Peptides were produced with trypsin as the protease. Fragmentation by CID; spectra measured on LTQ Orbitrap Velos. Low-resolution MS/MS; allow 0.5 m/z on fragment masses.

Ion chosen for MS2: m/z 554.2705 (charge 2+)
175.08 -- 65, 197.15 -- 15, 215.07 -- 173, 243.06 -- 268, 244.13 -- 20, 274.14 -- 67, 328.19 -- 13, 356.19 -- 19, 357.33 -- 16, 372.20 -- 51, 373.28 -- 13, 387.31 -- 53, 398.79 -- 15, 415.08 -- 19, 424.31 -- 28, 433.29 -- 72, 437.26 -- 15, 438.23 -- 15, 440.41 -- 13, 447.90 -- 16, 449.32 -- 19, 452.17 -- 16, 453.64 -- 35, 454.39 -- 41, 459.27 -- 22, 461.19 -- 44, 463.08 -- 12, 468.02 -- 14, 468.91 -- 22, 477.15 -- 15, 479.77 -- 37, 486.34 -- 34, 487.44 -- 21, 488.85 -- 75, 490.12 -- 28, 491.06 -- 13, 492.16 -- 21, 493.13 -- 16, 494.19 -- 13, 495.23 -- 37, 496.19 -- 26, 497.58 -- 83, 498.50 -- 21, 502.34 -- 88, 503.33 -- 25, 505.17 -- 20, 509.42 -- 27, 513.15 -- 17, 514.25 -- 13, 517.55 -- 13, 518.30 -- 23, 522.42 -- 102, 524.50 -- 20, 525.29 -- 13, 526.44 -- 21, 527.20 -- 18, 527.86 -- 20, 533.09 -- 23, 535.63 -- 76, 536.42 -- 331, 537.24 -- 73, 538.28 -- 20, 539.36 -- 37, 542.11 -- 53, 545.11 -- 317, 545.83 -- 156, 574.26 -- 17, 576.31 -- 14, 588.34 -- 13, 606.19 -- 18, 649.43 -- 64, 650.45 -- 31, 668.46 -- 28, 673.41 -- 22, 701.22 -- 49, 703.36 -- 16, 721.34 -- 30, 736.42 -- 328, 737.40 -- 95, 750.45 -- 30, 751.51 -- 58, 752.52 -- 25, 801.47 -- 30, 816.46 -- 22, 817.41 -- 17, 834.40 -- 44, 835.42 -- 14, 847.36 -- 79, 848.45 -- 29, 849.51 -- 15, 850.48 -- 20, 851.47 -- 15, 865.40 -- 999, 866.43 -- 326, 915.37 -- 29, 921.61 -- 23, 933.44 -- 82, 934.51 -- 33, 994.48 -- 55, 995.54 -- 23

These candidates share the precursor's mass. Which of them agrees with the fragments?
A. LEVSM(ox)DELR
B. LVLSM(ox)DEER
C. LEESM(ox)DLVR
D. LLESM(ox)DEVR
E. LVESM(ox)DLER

Answer: C

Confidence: 99%
Annotation: y1 = 175.08; y2 = 274.14; y3 = 387.31; y4 = 502.34; y5 = 649.43; y6 = 736.42; y7 = 865.40; y8 = 994.48; y8 2+ = 497.58; b2 = 243.06; b3 = 372.20; b4 = 459.27; b6 = 721.34; b7 = 834.40; b8 = 933.44; y7-H2O = 847.36; b7-H2O = 816.46; b8-H2O = 915.37; a2 = 215.07; parent-H2O 2+ = 545.11; b3 13C = 373.28; y4 13C = 503.33; y5 13C = 650.45; y6 13C = 737.40; b7 13C = 835.42; y7 13C = 866.43; b8 13C = 934.51; y8 13C = 995.54